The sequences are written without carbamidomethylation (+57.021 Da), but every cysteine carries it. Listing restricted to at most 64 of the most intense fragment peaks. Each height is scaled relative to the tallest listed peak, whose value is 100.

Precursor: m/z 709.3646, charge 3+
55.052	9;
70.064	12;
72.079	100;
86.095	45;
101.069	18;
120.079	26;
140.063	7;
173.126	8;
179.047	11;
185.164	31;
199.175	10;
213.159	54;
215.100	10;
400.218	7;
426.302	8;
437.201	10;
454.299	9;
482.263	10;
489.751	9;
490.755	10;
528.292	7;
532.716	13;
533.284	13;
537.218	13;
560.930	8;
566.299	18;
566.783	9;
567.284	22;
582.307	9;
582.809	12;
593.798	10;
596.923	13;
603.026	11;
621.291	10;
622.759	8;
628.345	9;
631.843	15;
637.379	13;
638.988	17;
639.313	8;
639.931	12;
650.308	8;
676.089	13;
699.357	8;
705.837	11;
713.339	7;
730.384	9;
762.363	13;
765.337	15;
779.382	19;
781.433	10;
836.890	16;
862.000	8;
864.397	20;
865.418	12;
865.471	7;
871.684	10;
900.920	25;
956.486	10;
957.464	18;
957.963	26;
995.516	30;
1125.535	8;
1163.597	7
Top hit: no reliable match
Precursor neutral mass: 2125.072 Da

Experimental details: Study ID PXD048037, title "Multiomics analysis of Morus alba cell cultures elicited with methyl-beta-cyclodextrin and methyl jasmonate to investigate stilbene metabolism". The sample was sourced from Morus alba. Recorded for this sample: material: suspension culture cells; extract: total protein, phenol extraction, tryptic digest. The peptides come from proteins digested with trypsin. MS instrument: 6550 iFunnel Q-TOF LC/MS | fragmentation: CID.